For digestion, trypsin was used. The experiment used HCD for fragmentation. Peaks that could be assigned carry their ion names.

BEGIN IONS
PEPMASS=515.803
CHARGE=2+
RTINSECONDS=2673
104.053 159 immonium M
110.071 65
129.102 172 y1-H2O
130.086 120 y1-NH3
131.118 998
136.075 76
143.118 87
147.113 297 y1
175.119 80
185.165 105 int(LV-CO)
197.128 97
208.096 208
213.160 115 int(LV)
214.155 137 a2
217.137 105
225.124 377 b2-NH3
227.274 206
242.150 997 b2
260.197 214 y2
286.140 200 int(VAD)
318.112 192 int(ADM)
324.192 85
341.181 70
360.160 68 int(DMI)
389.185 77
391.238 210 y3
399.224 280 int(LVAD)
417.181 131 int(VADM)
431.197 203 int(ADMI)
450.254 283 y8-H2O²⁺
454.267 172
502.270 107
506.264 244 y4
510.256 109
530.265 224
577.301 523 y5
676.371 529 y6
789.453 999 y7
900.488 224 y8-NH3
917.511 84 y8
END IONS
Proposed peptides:
1. LQLVADMIK [confident]
Modifications: none
Elemental formula: C46H83N11O13S
Share of listed intensity explained: 71%
Bonds covered: 8 of 8
Precursor neutral mass: 1029.591 Da
Residues whose order the peaks leave open: none